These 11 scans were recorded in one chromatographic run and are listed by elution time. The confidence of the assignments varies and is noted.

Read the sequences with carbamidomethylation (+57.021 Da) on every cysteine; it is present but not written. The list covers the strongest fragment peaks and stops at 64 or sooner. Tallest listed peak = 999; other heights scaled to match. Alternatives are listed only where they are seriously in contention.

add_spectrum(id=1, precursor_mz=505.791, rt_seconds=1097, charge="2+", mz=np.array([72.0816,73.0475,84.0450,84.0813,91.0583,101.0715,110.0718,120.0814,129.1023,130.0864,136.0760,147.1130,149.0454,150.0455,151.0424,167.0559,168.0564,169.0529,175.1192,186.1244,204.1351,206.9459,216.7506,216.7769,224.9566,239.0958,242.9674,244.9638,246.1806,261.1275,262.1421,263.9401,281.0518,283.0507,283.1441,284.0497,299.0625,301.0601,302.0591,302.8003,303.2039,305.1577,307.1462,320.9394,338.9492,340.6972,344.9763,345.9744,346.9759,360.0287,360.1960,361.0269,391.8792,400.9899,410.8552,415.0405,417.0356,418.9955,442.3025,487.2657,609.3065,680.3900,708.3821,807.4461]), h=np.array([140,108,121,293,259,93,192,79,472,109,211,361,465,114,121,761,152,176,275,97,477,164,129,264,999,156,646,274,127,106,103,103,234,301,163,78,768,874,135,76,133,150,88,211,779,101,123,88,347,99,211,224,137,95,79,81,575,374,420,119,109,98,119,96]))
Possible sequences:
1) RLHDSVVGK (90%)
Interpreted peaks:
147.1130 y1
204.1351 y2
303.2039 y3
609.3065 b5
305.1577 b5^2
708.3821 b6
807.4461 b7
129.1023 y1-H2O
130.0864 y1-NH3
186.1244 y2-H2O
72.0816 V immonium
84.0813 K-NH3 immonium
110.0718 H immonium

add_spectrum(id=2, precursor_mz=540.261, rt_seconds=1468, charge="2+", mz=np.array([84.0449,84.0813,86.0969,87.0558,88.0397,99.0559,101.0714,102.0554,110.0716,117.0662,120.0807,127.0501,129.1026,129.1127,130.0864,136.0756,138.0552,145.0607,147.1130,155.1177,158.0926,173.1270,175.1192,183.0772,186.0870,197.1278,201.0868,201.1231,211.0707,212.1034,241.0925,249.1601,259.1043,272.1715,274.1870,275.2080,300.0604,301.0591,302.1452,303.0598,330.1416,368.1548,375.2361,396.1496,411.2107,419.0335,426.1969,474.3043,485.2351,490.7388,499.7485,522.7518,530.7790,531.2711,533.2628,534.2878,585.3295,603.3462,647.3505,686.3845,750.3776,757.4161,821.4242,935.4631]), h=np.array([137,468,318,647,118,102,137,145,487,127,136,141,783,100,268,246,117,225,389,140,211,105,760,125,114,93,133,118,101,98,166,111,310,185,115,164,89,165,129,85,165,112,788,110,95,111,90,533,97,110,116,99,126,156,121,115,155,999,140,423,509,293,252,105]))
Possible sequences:
1) GSNAM(+15.99)EVTVR (99%)
Interpreted peaks:
175.1192 y1
274.1870 y2
375.2361 y3
474.3043 y4
603.3462 y5
750.3776 y6
821.4242 y7
411.2107 y7^2
935.4631 y8
145.0607 b2
259.1043 b3
330.1416 b4
158.0926 y1-NH3
686.3845 y6-CH4SO
757.4161 y7-CH4SO
127.0501 b2-H2O
241.0925 b3-H2O
117.0662 a2
302.1452 a4
84.0449 E-H2O immonium
87.0558 N immonium
102.0554 E immonium
129.1127 R immonium

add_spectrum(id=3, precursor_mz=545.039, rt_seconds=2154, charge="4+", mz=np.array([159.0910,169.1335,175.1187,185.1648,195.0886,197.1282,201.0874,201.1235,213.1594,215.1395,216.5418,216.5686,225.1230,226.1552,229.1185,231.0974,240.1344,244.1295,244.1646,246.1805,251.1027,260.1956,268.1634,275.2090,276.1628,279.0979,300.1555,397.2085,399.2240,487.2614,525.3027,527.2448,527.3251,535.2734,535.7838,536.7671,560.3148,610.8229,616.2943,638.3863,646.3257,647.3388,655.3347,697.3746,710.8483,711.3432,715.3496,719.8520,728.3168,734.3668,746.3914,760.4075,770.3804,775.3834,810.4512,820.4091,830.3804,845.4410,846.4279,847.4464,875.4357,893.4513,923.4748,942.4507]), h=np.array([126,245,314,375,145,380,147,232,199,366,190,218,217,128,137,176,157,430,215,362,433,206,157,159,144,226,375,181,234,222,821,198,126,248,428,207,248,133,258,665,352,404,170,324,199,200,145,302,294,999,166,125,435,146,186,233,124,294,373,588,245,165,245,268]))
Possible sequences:
1) KPVAELTEEEKYDQELKK (90%)
Interpreted peaks:
275.2090 y2
923.4748 y7
655.3347 y10^2
719.8520 y11^2
770.3804 y12^2
226.1552 b2
525.3027 b5
638.3863 b6
646.3257 y10-H2O^2
710.8483 y11-H2O^2
711.3432 y11-NH3^2
268.1634 PVA internal
300.1555 VAE internal
397.2085 PVAE internal

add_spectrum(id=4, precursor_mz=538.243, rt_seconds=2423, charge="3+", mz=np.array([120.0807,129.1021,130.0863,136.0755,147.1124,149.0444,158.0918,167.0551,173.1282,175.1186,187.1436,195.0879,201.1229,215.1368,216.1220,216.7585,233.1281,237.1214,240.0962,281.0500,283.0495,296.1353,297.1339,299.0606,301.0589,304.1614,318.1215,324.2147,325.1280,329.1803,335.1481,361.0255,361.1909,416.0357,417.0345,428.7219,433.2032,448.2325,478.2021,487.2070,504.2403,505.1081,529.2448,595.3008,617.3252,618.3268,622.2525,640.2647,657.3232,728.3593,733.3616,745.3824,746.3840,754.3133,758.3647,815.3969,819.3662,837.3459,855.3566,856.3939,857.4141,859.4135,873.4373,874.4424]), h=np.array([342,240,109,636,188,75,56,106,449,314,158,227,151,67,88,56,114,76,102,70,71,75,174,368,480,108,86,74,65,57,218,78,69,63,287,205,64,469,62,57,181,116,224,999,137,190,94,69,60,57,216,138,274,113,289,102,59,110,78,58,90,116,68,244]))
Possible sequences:
1) GHTQDTNTYFLCR (99%)
Interpreted peaks:
175.1186 y1
335.1481 y2
448.2325 y3
595.3008 y4
758.3647 y5
859.4135 y6
195.0879 b2
296.1353 b3
640.2647 b6
754.3133 b7
855.3566 b8
158.0918 y1-NH3
318.1215 y2-NH3
529.2448 y8-NH3^2
622.2525 b6-H2O
837.3459 b8-H2O
120.0807 F immonium
136.0755 Y immonium

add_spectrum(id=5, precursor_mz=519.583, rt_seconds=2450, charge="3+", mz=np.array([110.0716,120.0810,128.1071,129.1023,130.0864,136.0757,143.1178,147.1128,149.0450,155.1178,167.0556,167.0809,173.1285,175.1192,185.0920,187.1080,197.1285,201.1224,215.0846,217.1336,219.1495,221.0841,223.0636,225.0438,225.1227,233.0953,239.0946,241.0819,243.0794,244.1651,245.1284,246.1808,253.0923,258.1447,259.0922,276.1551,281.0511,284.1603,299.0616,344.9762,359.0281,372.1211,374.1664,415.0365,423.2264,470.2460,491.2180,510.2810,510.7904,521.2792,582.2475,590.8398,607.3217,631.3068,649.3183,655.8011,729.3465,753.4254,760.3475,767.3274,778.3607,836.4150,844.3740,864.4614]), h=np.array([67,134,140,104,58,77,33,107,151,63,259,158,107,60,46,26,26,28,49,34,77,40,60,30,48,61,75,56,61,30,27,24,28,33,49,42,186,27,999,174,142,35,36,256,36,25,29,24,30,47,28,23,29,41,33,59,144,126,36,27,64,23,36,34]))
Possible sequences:
1) VFSLEHDPEEAQR (90%)
Interpreted peaks:
175.1192 y1
729.3465 y6
844.3740 y7
491.2180 y8^2
655.8011 y11^2
219.1495 a2
110.0716 H immonium
120.0810 F immonium

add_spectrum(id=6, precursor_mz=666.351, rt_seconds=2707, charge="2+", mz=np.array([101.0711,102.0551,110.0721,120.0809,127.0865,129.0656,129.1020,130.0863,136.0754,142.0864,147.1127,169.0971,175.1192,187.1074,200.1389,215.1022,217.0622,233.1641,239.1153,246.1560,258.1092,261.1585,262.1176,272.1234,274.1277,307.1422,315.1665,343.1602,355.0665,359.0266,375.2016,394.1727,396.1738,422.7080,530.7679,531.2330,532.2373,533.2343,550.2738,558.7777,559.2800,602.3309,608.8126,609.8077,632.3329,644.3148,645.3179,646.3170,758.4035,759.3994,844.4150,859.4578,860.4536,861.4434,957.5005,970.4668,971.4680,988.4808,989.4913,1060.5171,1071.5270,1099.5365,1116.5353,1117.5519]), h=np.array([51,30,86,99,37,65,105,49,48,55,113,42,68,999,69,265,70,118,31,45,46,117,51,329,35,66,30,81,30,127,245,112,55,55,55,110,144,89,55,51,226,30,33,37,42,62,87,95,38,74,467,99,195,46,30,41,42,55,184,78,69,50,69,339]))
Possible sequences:
1) IFNIPDEKEAR (99%)
Interpreted peaks:
175.1192 y1
246.1560 y2
632.3329 y5
844.4150 y7
422.7080 y7^2
1071.5270 y9
609.8077 y10^2
261.1585 b2
375.2016 b3
957.5005 b8
233.1641 a2
102.0551 E immonium
120.0809 F immonium
Likely co-fragmented peptide: DVGAETLLHSCK (2+, m/z 665.33): y1 147.1127, b2 215.1022, b3 272.1234, y2 307.1422, b4 343.1602, y3 394.1727, y4 531.2330, y5 644.3148

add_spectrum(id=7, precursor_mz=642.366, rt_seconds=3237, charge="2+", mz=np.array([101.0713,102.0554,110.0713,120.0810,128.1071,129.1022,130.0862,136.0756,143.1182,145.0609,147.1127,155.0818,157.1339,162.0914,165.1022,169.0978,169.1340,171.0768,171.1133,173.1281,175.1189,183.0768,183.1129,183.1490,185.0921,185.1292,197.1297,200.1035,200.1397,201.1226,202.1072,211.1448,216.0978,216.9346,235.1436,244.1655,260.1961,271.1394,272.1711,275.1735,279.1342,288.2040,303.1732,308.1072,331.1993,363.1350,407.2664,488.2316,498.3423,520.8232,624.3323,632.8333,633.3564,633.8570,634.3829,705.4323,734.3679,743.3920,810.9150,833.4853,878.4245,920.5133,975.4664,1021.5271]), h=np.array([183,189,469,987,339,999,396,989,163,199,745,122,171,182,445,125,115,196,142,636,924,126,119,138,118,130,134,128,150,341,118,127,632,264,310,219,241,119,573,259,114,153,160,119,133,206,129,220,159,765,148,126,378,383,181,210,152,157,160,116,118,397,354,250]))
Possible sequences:
1) QDLCLRPLIR (90%)
Interpreted peaks:
175.1189 y1
288.2040 y2
498.3423 y4
520.8232 y8^2
101.0713 a1
216.0978 a2
633.3564 precursor-H2O^2
633.8570 precursor-NH3^2
Likely co-fragmented peptide: SGAM(+15.99)SQALNFIK (2+, m/z 641.83): b2 145.0609, y1 147.1127, y2 260.1961, b4 363.1350, y3 407.2664, y6 705.4323, y7 833.4853

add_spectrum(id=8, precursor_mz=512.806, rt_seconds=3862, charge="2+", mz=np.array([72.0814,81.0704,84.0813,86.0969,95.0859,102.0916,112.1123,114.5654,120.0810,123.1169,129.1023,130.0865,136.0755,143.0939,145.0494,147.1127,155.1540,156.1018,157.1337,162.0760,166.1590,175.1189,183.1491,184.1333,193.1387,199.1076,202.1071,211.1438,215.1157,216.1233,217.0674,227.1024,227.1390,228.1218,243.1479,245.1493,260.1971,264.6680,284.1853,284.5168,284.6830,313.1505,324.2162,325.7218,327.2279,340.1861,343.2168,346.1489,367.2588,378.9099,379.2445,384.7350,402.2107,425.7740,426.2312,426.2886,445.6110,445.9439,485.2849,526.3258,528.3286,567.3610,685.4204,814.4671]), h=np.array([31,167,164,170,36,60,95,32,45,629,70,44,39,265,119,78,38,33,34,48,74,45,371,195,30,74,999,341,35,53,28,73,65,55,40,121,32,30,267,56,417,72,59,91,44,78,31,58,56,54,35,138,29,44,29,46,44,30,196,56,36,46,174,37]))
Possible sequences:
1) LPETPRRR (80%)
Interpreted peaks:
175.1189 y1
685.4204 y5
343.2168 y5^2
814.4671 y6
211.1438 b2
340.1861 b3
183.1491 a2
86.0969 L/I immonium

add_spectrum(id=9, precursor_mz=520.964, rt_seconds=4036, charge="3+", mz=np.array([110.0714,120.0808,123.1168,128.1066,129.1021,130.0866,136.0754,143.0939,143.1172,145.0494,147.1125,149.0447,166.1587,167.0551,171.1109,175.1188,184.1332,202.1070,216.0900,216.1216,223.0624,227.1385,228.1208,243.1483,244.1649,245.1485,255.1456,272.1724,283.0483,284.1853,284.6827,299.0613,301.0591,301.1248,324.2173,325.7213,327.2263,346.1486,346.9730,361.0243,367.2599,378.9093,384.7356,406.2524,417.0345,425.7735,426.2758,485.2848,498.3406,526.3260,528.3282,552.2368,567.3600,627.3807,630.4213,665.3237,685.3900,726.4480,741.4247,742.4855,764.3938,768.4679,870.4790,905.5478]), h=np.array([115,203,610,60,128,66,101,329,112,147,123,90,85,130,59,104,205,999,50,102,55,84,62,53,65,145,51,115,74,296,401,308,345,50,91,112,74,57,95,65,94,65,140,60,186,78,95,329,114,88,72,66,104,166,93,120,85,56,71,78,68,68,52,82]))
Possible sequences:
1) AVHEDIVAVELLPR (90%)
Interpreted peaks:
175.1188 y1
272.1724 y2
498.3406 y4
627.3807 y5
726.4480 y6
171.1109 b2
552.2368 b5
665.3237 b6
764.3938 b7
255.1456 y2-NH3
143.1172 a2
110.0714 H immonium

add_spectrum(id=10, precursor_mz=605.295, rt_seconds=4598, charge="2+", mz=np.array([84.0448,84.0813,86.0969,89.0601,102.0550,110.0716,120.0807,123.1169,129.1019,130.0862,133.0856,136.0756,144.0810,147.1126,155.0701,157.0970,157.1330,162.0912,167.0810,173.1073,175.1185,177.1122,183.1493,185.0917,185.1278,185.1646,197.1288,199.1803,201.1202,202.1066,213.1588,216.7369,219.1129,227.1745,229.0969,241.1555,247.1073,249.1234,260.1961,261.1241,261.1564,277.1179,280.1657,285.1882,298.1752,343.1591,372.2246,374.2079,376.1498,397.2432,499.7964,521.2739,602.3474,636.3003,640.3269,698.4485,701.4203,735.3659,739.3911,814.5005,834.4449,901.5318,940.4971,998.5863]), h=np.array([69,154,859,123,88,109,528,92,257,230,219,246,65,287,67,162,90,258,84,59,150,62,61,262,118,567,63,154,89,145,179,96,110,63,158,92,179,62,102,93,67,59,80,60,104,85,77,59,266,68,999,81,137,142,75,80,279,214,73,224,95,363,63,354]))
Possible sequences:
1) M(+15.99)VEVCVESIK (98%)
Interpreted peaks:
147.1126 y1
260.1961 y2
735.3659 y6
834.4449 y7
247.1073 b2
376.1498 b3
129.1019 y1-H2O
130.0862 y1-NH3
229.0969 b2-H2O
219.1129 a2
84.0448 E-H2O immonium
84.0813 K-NH3 immonium
86.0969 L/I immonium
102.0550 E immonium
Likely co-fragmented peptide: VLPSIVNEVLK (2+, m/z 605.87): b2 213.1588, b4 397.2432, y5 602.3474, y6 701.4203, y7 814.5005, y8 901.5318, y9 998.5863

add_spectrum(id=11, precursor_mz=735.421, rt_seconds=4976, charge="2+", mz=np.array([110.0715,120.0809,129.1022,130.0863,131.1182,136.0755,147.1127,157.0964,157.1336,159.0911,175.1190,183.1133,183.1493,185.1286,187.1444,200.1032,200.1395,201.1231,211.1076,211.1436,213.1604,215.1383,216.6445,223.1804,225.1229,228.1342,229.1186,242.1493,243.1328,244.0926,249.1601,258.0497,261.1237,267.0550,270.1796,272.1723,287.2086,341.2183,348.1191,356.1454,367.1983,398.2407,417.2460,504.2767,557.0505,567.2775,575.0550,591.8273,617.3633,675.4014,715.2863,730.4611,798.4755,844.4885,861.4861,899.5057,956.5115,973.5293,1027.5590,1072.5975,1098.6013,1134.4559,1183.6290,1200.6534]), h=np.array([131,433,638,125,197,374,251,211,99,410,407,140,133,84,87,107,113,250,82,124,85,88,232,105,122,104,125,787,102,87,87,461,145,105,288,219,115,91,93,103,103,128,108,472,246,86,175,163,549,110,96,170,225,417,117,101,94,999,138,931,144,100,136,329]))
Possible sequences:
1) GVLQVENILSLER (99%)
Interpreted peaks:
175.1190 y1
417.2460 y3
504.2767 y4
617.3633 y5
844.4885 y7
973.5293 y8
1072.5975 y9
1200.6534 y10
157.0964 b2
270.1796 b3
398.2407 b4
956.5115 y8-NH3
1183.6290 y10-NH3
591.8273 y10-H2O^2
129.1022 a2
183.1133 LS-H2O internal
200.1395 QV-CO internal
201.1231 LS internal
211.1076 VE-H2O internal
213.1604 VL internal
215.1383 LE-CO internal
225.1229 LE-H2O internal
228.1342 QV internal
229.1186 VE internal
242.1493 LQ internal
243.1328 LE internal
244.0926 EN internal
341.2183 VLQ internal

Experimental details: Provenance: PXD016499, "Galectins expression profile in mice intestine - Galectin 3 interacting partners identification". This one is from Mus musculus. Sample details: strain: C57BL/6; material: jejunum enterocytes. The enzyme used for digestion was trypsin. The spectra were recorded with HCD fragmentation.